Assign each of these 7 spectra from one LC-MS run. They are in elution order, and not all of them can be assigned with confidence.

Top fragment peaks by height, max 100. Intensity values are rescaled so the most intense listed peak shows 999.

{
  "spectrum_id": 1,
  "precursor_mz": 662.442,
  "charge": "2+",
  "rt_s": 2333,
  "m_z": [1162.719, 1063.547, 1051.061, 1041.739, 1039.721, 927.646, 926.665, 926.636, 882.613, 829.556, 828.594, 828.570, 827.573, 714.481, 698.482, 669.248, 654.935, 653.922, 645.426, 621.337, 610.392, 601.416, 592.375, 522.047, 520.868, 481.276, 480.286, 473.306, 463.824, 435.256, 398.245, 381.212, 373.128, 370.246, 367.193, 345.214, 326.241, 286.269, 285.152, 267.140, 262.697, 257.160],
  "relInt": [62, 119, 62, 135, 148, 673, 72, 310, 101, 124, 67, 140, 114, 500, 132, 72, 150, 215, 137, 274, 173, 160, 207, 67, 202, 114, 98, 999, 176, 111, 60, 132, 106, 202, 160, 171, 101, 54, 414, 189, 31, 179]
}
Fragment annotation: 257.160 (a3); 267.140 (b3-H2O); 285.152 (b3); 326.241 (internal IIV); 370.246 (a4); 381.212 (b4-NH3); 398.245 (b4); 463.824 (y8(2+)); 473.306 (y4); 480.286 (b5-NH3); 592.375 (b6-H2O); 610.392 (b6); 653.922 (p-NH3(2+)); 714.481 (y6); 827.573 (y7); 926.636 (y8); 1039.721 (y9)
ID: NGIIVIIKPTKK
How sure: very likely

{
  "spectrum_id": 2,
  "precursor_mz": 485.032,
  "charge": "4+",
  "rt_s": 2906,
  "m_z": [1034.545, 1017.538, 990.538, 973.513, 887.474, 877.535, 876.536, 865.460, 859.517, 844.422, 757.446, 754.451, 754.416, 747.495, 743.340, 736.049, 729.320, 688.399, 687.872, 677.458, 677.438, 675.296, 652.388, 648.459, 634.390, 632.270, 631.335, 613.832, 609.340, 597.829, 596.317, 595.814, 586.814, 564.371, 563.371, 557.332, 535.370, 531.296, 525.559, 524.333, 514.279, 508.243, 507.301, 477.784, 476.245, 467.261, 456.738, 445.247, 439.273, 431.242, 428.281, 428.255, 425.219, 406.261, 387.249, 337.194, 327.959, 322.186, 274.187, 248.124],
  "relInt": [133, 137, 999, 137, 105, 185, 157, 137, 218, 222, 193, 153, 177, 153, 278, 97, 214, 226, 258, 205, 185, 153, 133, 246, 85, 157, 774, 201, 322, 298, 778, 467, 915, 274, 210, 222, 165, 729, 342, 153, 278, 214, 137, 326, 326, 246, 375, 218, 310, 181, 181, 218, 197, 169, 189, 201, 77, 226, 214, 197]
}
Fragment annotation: 322.186 (internal HAL); 337.194 (b3); 467.261 (y7(2+)); 524.333 (y4-NH3); 531.296 (y9(2+)); 535.370 (a5); 563.371 (b5); 586.814 (y10-H2O(2+)); 595.814 (y10(2+)); 631.335 (y11(2+)); 652.388 (y5-NH3); 687.872 (y12(2+)); 747.495 (b7); 859.517 (b8-NH3); 876.536 (b8); 973.513 (y8-NH3); 990.538 (y8)
ID: KHALLLAEAGYTQPIRR
How sure: very likely

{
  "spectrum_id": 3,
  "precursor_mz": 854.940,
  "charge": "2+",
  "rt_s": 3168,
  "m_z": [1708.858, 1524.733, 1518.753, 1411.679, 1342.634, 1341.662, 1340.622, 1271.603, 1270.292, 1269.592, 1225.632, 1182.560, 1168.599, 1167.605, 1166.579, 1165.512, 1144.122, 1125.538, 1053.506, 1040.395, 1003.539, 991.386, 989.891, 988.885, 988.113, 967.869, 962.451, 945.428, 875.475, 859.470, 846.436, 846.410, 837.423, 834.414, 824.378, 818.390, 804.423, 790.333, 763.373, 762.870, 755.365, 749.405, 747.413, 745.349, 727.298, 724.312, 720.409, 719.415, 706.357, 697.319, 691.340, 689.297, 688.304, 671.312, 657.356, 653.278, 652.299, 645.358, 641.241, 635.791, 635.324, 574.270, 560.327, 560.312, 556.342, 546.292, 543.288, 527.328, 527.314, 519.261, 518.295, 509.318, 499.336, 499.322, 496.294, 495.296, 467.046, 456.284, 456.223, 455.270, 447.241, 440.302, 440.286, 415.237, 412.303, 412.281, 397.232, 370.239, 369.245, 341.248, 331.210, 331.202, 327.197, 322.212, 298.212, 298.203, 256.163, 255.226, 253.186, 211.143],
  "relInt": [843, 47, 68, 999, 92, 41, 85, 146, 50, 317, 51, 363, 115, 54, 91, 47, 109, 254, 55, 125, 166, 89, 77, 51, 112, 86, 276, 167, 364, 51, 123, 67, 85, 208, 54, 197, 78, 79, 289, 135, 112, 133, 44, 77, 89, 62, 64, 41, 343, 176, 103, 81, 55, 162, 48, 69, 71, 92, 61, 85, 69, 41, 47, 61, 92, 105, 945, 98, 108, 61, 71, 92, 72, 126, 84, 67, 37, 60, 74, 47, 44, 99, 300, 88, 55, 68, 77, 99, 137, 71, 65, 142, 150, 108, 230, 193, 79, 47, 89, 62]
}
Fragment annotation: 298.212 (b3); 331.210 (y3); 369.245 (b4); 440.286 (b5); 499.322 (a6); 509.318 (b6-H2O); 527.314 (b6); 543.288 (y5); 697.319 (y13-H2O(2+)); 706.357 (y6); 747.413 (b8); 762.870 (y14(2+)); 834.414 (y7); 846.410 (p-NH3(2+)); 875.475 (b9); 945.428 (y8-NH3); 962.451 (y8); 1003.539 (b10); 1125.538 (y9); 1165.512 (y10-NH3); 1166.579 (b11); 1182.560 (y10); 1269.592 (y11); 1340.622 (y12); 1411.679 (y13); 1524.733 (y14); 1708.858 (p)
ID: LALAASGYQQYPDGVR
How sure: near certain

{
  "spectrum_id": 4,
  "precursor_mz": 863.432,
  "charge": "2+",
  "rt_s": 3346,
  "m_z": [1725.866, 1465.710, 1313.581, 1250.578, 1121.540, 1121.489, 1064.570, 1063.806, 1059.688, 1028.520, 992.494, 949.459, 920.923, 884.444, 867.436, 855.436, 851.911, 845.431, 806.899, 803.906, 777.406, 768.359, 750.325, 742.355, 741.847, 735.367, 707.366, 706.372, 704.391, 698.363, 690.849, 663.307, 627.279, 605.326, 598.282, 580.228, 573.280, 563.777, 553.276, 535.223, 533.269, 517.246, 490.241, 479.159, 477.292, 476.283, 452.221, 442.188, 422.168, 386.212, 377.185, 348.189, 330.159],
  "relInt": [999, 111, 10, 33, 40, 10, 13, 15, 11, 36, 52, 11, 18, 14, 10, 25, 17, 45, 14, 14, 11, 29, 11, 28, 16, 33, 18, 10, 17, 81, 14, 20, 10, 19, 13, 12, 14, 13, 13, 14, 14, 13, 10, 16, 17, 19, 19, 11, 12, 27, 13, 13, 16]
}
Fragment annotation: 348.189 (b3); 386.212 (y3); 476.283 (b4); 605.326 (b5); 698.363 (y6); 806.899 (y13(2+)); 845.431 (y7); 992.494 (y8); 1028.520 (b8); 1121.540 (y9); 1250.578 (y10); 1465.710 (y12); 1725.866 (p)
ID: LFSKEEFFPNTPNR
How sure: near certain

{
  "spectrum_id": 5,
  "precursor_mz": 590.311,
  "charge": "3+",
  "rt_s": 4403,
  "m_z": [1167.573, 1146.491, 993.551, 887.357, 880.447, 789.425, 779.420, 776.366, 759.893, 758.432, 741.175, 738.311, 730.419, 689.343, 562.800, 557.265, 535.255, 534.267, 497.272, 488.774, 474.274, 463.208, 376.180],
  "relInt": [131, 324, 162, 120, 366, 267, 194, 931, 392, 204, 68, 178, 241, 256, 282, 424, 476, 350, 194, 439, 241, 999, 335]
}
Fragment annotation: 497.272 (b8(2+)); 689.343 (b12-NH3(2+)); 776.366 (y7); 880.447 (b7); 993.551 (b8)
ID: YTILM[+15.9949]NKLQDSAVEK
How sure: toss-up

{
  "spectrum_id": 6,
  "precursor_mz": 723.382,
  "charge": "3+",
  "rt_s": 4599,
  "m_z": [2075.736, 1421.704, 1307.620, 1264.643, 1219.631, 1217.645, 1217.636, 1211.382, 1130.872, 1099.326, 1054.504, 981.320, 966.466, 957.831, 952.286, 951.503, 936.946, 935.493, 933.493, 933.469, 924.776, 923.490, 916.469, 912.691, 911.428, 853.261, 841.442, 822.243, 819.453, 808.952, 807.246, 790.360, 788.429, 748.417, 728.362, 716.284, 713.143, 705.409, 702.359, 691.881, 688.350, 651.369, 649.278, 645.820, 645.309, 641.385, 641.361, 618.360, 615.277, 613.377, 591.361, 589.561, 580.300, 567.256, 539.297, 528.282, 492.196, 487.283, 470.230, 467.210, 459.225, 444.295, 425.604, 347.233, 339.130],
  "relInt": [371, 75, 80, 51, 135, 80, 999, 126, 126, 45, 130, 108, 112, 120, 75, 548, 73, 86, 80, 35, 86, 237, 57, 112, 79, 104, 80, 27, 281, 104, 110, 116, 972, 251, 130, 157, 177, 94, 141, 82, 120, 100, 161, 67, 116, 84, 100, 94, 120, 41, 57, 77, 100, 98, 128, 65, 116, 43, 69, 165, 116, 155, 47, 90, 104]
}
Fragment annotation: 528.282 (b4); 641.361 (b5); 645.309 (b11-H2O(2+)); 651.369 (y5); 702.359 (b12-NH3(2+)); 748.417 (y6); 788.429 (b6); 933.493 (b7-H2O); 951.503 (b7); 1217.645 (y11); 1307.620 (b11)
ID: RLEELFYPGDSIPLYLDK
How sure: very likely

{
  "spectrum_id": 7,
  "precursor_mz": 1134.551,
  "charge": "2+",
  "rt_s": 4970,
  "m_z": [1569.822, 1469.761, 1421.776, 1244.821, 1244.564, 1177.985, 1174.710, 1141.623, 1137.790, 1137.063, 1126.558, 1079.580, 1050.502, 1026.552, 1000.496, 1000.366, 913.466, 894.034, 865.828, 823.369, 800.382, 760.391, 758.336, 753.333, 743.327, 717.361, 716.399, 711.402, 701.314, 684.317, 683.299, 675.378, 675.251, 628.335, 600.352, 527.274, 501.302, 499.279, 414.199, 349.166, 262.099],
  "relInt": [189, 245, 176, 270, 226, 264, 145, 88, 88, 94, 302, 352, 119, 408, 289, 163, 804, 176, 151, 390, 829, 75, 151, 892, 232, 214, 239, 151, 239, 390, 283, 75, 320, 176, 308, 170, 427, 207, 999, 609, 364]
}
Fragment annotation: 349.166 (y3); 414.199 (b4); 527.274 (b5); 753.333 (y7); 800.382 (b8); 913.466 (b9); 1026.552 (b10)
ID: VADQISDALIDNFLAFDADSK
How sure: very likely

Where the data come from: The biological source of the sample is Flavobacterium johnsoniae. Recorded for this sample: medium: CYE medium. Proteolysis was carried out with trypsin. Data acquired on timsTOF Pro.